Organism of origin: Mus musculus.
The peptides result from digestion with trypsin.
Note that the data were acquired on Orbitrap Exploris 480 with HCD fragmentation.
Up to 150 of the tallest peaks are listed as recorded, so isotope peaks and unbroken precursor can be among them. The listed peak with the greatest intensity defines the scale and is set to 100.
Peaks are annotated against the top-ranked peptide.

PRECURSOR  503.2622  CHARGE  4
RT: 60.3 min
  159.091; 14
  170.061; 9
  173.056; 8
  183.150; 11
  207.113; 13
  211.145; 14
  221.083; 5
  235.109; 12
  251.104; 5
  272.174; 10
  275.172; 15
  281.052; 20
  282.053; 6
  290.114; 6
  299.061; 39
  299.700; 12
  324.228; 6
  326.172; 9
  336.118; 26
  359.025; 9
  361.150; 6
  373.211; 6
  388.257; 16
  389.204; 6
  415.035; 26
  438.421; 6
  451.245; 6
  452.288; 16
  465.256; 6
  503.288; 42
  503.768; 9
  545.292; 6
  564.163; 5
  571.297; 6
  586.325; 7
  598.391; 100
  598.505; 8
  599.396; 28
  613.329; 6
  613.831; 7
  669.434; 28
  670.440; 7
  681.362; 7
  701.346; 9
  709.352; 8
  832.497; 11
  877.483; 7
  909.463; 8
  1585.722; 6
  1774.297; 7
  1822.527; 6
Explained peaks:
ion	m/z
W immonium	159.091
a2	272.174
y3	373.211
y5	586.325
y11^2	613.329
y11^2+i	613.831
y6	701.346
Possible identities:
* WLKDNQPLDAKDVNPEK - 90%
Monoisotopic mass: 2009.0218 Da | Bonds covered: 4 of 16
Probably co-isolated: GDYAPILQK, charge 2, m/z 502.77; its peaks: b2 173.056, y2 275.172, b3 336.118, y3 388.257, y5 598.391, y6 669.434, y7 832.497